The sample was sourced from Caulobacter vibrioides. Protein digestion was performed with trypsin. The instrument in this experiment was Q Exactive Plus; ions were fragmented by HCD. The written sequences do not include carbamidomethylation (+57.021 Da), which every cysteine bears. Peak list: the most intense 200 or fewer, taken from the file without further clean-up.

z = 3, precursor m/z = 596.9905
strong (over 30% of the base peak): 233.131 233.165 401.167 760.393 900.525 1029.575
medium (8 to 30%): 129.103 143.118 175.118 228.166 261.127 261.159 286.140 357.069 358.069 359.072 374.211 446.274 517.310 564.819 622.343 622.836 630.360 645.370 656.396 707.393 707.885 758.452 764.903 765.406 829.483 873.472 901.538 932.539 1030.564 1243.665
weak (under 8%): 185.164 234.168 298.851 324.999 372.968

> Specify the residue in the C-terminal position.
The residue is arginine (R).

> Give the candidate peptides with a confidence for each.
FLDGLDVEAAKAEAIAR
Match confidence: very high, 99%

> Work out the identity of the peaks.
175.12,y1
630.36,y6
758.45,y7
829.48,y8
900.53,y9
1029.58,y10
564.82,y11++
1243.67,y12
622.34,y12++
707.39,y14++
764.90,y15++
261.16,b2
760.39,b7
233.17,a2
286.14,int LDG
401.17,int DGLD
234.17,a2 iso1
765.41,y15++ iso1

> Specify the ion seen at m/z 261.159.
That peak, m/z 261.159, is b2: the first 2 residues (FL), charge 1+.

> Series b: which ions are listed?
b2 and b7.

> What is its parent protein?
Leucine--tRNA ligase (leuS, B8GW27), residues 394 to 410.